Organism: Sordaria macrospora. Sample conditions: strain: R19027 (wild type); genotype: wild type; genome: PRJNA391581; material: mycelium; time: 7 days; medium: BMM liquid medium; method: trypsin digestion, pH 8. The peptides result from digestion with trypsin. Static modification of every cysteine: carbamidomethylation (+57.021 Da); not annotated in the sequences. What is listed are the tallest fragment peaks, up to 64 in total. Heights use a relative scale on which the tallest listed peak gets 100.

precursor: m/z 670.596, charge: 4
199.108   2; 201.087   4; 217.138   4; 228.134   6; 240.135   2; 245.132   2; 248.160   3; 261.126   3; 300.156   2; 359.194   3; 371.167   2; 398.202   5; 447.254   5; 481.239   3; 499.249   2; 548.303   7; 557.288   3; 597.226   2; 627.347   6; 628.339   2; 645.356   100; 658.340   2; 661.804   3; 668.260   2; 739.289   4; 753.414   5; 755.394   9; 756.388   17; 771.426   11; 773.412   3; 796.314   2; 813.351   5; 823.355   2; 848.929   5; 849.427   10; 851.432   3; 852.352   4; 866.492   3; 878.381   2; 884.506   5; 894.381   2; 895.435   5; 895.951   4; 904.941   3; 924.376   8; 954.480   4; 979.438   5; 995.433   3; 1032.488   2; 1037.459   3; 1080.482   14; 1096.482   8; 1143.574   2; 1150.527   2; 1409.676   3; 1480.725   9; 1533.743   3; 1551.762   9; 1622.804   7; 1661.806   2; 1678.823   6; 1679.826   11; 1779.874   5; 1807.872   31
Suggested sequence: EAVKETLIGSDEHAAAGQVQPTAQTK
Probability: 99%
Close rivals: none found
Modified residues: none
Molecular formula: C113H187N33O42
Share of listed intensity explained: 70%
Protein: Mitochondrial aspartate-glutamate transporter AGC1 (SMACR_03941, A0A8S8ZVW1)
Order taken from the database: E1-A2, K4-E5, G9-D11, E12-H13, A23-Q24, T25-K26
Interpreted peaks:
* 199.108 = int(PT)
* 201.087 = b2
* 228.134 = int(QV)
* 248.160 = y2
* 300.156 = b3
* 359.194 = y3-NH3
* 398.202 = int(QPTA)
* 447.254 = y4
* 499.249 = int(PTAQT)
* 548.303 = y5
* 557.288 = b5
* 627.347 = y6-H2O
* 645.356 = y6
* 658.340 = b6
* 753.414 = b7-H2O
* 755.394 = y7-H2O
* 756.388 = y7-NH3
* 771.426 = b7
* 773.412 = y7
* 866.492 = b8-H2O
* 884.506 = b8
* 895.435 = b18-H2O(2+)
* 1143.574 = b11
* 1409.676 = b13
* 1480.725 = b14
* 1533.743 = b15-H2O
* 1551.762 = b15
* 1622.804 = b16
* 1661.806 = b17-H2O
* 1679.826 = b17
* 1779.874 = a18
* 1807.872 = b18